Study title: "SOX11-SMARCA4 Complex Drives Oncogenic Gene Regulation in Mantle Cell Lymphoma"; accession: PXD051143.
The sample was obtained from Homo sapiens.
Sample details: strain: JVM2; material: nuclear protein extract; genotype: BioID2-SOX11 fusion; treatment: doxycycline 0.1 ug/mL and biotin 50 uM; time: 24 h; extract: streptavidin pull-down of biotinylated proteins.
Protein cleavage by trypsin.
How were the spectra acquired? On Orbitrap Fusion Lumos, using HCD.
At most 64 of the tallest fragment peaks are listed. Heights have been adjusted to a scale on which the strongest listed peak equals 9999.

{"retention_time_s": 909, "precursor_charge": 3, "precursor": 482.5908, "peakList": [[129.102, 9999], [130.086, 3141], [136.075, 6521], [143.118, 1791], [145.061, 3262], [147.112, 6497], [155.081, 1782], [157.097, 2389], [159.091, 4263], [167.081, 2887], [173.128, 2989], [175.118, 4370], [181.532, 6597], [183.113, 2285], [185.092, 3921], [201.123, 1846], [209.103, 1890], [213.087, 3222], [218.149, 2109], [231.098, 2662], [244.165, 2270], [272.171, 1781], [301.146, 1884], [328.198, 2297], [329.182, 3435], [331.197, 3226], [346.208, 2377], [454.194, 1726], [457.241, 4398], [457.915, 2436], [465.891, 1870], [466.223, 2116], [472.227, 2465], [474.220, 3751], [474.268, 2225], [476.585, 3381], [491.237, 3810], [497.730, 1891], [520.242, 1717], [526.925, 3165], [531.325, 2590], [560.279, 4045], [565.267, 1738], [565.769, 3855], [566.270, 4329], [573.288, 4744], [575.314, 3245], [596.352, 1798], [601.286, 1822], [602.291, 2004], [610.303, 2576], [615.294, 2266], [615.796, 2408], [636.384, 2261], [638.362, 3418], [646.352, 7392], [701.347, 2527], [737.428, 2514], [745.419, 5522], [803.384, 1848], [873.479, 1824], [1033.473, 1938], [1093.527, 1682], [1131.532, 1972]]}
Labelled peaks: 646.352 = y_5, 745.419 = y_6, 573.288 = b_5, 175.118 = y_1, 474.220 = b_4, 476.585 = prec-H2O(3+), 531.325 = y_4, 701.347 = b_6, 873.479 = y_7
Top hit: K[+58.0055]GTEVQVDDIKR [30%]